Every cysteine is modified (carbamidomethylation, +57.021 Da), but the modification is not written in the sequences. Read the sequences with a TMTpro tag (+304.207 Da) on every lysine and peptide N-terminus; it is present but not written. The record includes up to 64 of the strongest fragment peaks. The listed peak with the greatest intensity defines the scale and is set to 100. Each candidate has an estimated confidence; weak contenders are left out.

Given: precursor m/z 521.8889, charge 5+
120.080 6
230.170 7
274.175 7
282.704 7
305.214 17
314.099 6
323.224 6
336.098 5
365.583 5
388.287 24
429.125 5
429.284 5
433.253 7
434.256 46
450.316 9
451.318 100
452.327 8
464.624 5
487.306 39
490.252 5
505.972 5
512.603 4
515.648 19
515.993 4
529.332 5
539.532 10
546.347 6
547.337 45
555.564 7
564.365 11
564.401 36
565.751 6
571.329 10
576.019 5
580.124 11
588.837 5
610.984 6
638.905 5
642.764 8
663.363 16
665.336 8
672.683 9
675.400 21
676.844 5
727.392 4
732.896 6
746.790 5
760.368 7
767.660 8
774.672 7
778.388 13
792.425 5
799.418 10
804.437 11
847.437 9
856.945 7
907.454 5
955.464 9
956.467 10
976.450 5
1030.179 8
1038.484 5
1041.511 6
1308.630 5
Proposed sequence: ELQEMDKDDESLIK, 99%
Mods: only the fixed ones | Precursor mass error: -2.2 ppm | Intensity explained: 47% | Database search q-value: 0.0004 | Measured neutral mass: 2604.408 Da | Order taken from the database: M5-D8, D9-L12
Identified fragments:
m/z 282.704: y2++
m/z 305.214: intact tag
m/z 434.256: b1
m/z 451.318: y1
m/z 529.332: b2-H2O
m/z 547.337: b2
m/z 564.401: y2
m/z 663.363: int DKD
m/z 675.400: b3
m/z 732.896: b7-H2O++
m/z 778.388: int DKDD
m/z 799.418: b8++
m/z 804.437: b4
m/z 956.467: b11-NH3++

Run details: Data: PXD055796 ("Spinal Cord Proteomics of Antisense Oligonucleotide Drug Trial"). The biological material was derived from Homo sapiens. Enzymatic digestion was performed using trypsin. The mass spectrometer used was Orbitrap Astral, with HCD as the fragmentation method.